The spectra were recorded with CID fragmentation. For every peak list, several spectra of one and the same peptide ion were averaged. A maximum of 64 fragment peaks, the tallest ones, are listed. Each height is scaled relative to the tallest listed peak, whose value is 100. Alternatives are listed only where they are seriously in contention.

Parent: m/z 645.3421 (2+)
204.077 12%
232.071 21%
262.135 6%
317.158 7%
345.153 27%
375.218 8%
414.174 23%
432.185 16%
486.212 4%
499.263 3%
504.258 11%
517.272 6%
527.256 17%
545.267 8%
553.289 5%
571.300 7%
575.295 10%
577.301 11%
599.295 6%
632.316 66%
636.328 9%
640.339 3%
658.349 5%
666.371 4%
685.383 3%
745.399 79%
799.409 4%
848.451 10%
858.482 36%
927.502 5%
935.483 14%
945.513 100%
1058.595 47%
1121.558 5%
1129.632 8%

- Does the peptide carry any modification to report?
  Yes, specifically carbamidomethylation on C1.

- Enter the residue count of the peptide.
  12 residues.

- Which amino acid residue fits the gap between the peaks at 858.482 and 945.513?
  The interval measures 87.031 and matches serine (S), residue mass 87.032.

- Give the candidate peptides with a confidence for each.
  * C(+57.02)AISILGAEIDK | secure

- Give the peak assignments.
  a2	204.077
b2	232.071
y2	262.135
a3	317.158
b3	345.153
y3	375.218
b4-H2O	414.174
b4	432.185
y4	504.258
a5	517.272
b5-H2O	527.256
b5	545.267
y5	575.295
y6	632.316
prec-H2O^2+	636.328
b6-H2O	640.339
b6	658.349
y7	745.399
y8	858.482
y9-H2O	927.502
y9	945.513
y10	1058.595
y11	1129.632

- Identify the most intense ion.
  m/z 945.513, ion y9, the last 9 residues (SILGAEIDK), charge 1+.